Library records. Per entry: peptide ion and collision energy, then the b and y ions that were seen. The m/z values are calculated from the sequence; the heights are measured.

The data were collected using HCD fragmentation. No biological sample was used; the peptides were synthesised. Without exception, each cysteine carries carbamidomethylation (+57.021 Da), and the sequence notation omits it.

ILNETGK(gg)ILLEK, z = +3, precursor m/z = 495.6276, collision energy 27
147.113;170 y1, 227.175;380 b2, 276.155;220 y2, 308.207;10 y5^2, 341.218;50 b3, 389.239;330 y3, 429.276;60 y6^2, 435.738;20 b7^2
457.787;60 y7^2, 470.261;50 b4, 492.280;10 b8^2, 502.324;380 y4, 508.311;160 y8^2, 571.309;30 b5, 572.832;250 y9^2, 615.408;360 y5
628.330;10 b6, 629.854;999 y10^2, 686.396;819 y11^2, 857.545;40 y6, 870.468;110 b7, 914.567;230 y7, 983.552;80 b8, 1015.615;290 y8
1096.636;30 b9, 1144.657;80 y9

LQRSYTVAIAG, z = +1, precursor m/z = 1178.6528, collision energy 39
242.150;999 b2, 398.251;649 b3, 485.283;320 b4, 749.394;150 b6, 848.462;110 b7, 919.500;250 b8, 937.510;150 y9

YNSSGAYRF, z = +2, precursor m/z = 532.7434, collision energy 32
166.086;110 y1, 278.114;360 b2, 322.187;50 y2, 365.146;50 b3, 485.251;120 y3, 556.288;90 y4, 613.309;490 y5, 700.341;390 y6
787.373;999 y7, 901.416;350 y8

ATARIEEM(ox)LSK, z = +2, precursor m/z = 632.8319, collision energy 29
147.113;509 y1, 173.092;110 b2, 234.145;999 y2, 347.229;220 y3, 386.203;100 b7^2, 400.230;100 b4, 459.721;430 b8^2, 494.264;150 y4
513.314;40 b5, 516.263;30 b9^2, 546.790;30 y9^2, 559.779;150 b10^2, 597.313;60 y10^2, 623.307;190 y5, 642.357;290 b6, 752.349;100 y6
771.400;599 b7, 865.434;90 y7, 918.435;759 b8, 1031.519;579 b9, 1092.572;40 y9, 1118.551;500 b10

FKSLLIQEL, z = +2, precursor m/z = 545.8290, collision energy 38
132.102;999 y1, 261.145;81 y2, 276.171;378 b2, 363.203;162 b3, 389.203;81 y3, 476.287;203 b4, 589.371;688 b5, 702.455;297 b6
830.513;81 b7, 959.556;27 b8

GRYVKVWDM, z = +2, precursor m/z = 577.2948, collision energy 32
150.058;160 y1, 214.130;130 b2, 265.085;250 y2, 352.216;160 b6^2, 377.193;40 b3, 445.256;350 b7^2, 451.165;130 y3, 476.262;300 b4
502.769;629 b8^2, 604.357;999 b5, 678.328;40 y5, 703.425;919 b6, 889.504;160 b7, 940.460;30 y7, 1004.531;70 b8

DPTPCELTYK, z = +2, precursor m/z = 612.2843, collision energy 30
147.113;60 y1, 213.087;220 b2, 310.176;60 y2, 314.135;320 b3, 407.194;20 y6^2, 411.224;60 y3, 455.721;490 y7^2, 506.244;120 y8^2
524.308;60 y4, 554.771;30 y9^2, 653.350;60 y5, 813.381;110 y6, 910.434;999 y7, 1011.482;150 y8

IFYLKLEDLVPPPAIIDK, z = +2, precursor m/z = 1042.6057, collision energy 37
147.113;60 y1, 261.160;589 b2, 262.140;110 y2, 375.224;100 y3, 424.223;410 b3, 488.308;60 y4, 537.307;60 b4, 559.345;20 y5
656.398;190 y6, 665.402;50 b5, 753.451;440 y7, 778.486;80 b6, 850.503;999 y8, 907.529;40 b7, 949.572;50 y9, 1022.556;50 b8
1135.640;30 b9, 1177.683;10 y11, 1234.708;30 b10, 1306.725;20 y12

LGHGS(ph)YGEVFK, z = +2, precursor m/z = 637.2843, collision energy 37
147.113;999 y1, 171.113;60 b2, 290.160;180 y5^2, 294.181;999 y2, 308.172;360 b3, 365.193;110 b4, 393.250;230 y3, 522.292;30 y4
552.232;90 y9^2, 579.314;110 y5, 580.742;60 y10^2, 742.377;90 y6, 752.276;70 b7, 881.319;210 b8

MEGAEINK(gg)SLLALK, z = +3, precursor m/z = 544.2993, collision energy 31
147.113;829 y1, 260.197;699 y2, 261.090;729 b2, 318.112;130 b3, 331.234;709 y3, 389.149;80 b4, 443.790;140 y7^2, 444.318;380 y4
500.811;200 y8^2, 518.192;170 b5, 557.402;290 y5, 621.874;150 y10^2, 644.434;999 y6, 657.393;280 y11^2, 685.904;739 y12^2, 750.425;539 y13^2
886.572;290 y7, 1000.615;679 y8, 1113.699;190 y9, 1242.742;60 y10

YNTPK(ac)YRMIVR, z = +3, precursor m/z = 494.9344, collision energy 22
175.119;20 y1, 278.114;290 b2, 337.710;10 y5^2, 379.161;100 b3, 419.242;20 y6^2, 504.295;30 y7^2, 552.821;919 y8^2, 603.345;999 y9^2
660.366;390 y10^2

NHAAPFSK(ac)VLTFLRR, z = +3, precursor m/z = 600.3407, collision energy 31
175.119;50 y1, 252.109;260 b2, 323.146;110 b3, 394.183;50 b4, 403.256;10 y6^2, 654.893;20 y10^2, 692.420;20 y5, 703.419;529 y11^2
738.938;529 y12^2, 774.456;999 y13^2, 805.504;10 y6